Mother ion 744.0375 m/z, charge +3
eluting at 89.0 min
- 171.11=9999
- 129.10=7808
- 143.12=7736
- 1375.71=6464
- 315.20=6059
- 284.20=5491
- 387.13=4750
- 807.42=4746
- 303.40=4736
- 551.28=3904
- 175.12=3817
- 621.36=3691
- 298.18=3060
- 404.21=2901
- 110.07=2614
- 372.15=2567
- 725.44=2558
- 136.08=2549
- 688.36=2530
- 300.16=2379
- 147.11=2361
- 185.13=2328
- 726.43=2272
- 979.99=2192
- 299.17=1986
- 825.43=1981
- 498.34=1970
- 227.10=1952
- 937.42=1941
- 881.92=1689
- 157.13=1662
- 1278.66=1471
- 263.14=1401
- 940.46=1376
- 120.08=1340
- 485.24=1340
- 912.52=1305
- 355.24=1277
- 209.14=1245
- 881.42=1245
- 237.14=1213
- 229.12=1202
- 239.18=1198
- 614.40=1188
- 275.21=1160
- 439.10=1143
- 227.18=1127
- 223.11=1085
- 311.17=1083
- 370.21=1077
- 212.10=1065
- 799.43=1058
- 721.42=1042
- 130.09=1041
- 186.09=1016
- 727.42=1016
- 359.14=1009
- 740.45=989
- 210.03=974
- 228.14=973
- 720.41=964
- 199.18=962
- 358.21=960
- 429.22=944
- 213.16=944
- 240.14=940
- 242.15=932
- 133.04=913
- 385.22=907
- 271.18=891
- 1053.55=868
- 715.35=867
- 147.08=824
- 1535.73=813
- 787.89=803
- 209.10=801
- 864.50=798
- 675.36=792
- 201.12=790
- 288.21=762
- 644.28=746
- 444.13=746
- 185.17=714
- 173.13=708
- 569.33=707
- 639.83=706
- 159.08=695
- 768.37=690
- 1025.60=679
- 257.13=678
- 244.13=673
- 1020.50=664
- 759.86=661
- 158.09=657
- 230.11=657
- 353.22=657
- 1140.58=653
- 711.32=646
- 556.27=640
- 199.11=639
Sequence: AVLANPEC(cam)PPQIDW(ox)ANYKK 65%
Measured neutral mass: 2229.091 Da
Peak annotations: 129.10 y1-H2O; 130.09 y1-NH3; 133.04 imm C(cam); 136.08 imm Y; 143.12 a2; 147.11 y1; 171.11 b2; 275.21 y2; 284.20 b3; 299.17 internal LAN; 355.24 b4; 387.13 internal PEC(cam); 551.28 internal PPQID; 639.83 y10++; 688.36 y11++; 759.86 y12-NH3++; 768.37 y12++; 825.43 y6; 881.42 y14++; 881.92 y14++ 13C; 940.46 y7; 1053.55 y8; 1278.66 y10; 1375.71 y11; 1535.73 y12

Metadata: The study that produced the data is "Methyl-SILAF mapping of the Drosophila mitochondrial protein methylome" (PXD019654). The sample originates from Drosophila melanogaster. The sample was digested using trypsin. The data were collected using HCD fragmentation.